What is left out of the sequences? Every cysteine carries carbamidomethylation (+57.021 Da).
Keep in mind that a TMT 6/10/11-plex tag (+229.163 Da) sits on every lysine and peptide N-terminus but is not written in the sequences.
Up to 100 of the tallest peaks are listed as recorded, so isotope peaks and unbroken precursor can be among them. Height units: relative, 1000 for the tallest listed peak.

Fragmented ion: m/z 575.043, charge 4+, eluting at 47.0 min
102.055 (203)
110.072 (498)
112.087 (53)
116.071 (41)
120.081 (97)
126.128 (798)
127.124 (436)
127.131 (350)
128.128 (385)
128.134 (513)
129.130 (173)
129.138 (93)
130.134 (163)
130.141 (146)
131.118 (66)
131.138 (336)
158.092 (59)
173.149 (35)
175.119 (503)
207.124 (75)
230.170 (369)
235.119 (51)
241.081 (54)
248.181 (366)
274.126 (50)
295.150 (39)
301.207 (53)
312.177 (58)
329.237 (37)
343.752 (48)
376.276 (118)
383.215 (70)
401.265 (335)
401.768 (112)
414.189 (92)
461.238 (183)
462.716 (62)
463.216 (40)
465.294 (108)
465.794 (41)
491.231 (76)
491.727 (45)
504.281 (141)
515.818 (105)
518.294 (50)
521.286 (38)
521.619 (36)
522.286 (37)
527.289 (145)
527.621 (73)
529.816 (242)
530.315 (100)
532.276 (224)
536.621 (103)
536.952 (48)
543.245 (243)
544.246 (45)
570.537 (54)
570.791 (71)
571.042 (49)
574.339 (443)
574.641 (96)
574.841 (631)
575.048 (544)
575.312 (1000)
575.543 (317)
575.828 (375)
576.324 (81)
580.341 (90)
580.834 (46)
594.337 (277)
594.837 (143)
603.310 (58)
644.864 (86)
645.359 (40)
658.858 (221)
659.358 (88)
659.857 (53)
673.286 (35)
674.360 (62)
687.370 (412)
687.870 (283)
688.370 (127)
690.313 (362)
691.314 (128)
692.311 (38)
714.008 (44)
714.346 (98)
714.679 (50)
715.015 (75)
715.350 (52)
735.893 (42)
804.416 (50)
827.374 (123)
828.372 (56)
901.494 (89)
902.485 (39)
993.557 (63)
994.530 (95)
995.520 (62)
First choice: VKDQEEEGPHFCAHR
Assignment confidence: secure, 99%
Other possibilities: none in contention
Molecular formula: C93[13C]8H155N27[15N]2O30S
Monoisotopic mass: 2296.1424 Da
Bond coverage: 14 of 14
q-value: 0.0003
From protein: Galectin-3-binding protein (CANT1, A0A8C0RWJ2)
Residues: 538-552
Species: Canis lupus
Order not fixed by the main ion series: none
Interpreted peaks: 175.119 y1 +R, 312.177 y2 +H, 383.215 y3 +A, 543.245 y4 +C, 690.313 y5 +F, 827.374 y6 +H, 414.189 y6(2+), 462.716 y7(2+) +P, 491.231 y8(2+) +G, 329.237 b1 +V, 343.752 b2(2+) +K, 401.265 b3(2+) +D, 465.294 b4(2+) +Q, 529.816 b5(2+) +E, 594.337 b6(2+) +E, 658.858 b7(2+) +E, 687.370 b8(2+) +G, 735.893 b9(2+) +P, 804.416 b10(2+) +H, 536.621 b10(3+), 158.092 y1-NH3, 295.150 y2-NH3, 673.286 y5-NH3, 570.537 precursor-H2O(4+), 570.791 precursor-NH3(4+), 207.124 int. PH-CO, 235.119 int. PH, 102.055 E immonium, 110.072 H immonium, 112.087 R-NH3 immonium, 120.081 F immonium, 230.170 intact tag, 126.128 reporter, 127.124 reporter, 127.131 reporter, 128.128 reporter, 128.134 reporter, 129.130 reporter, 129.138 reporter, 130.134 reporter, 130.141 reporter, 131.138 reporter, 401.768 b3(2+) isotope, 463.216 y7(2+) isotope, 465.794 b4(2+) isotope, 530.315 b5(2+) isotope, 536.952 b10(3+) isotope, 544.246 y4 isotope, 571.042 precursor-NH3(4+) isotope, 594.837 b6(2+) isotope, 659.358 b7(2+) isotope, 659.857 b7(2+) 2nd isotope, 687.870 b8(2+) isotope, 688.370 b8(2+) 2nd isotope, 691.314 y5 isotope, 692.311 y5 2nd isotope, 828.372 y6 isotope

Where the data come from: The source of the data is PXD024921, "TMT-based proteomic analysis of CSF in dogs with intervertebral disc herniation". The sample was sourced from Canis lupus familiaris. CSF proteins (35 µg) reduced, alkylated, acetone-precipitated, trypsin-digested, TMT 10-plex labelled with pooled internal standard (131); nano-LC on 50 cm PepMap C18, 120 min gradient, Q Exactive Plus positive DDA Top8. The sample: material: cerebrospinal fluid; multiplexed groups: intervertebral disc herniation and healthy control, with pooled internal standard. Cleavage enzyme: trypsin. The mass spectrometer used for acquisition was Q Exactive Plus.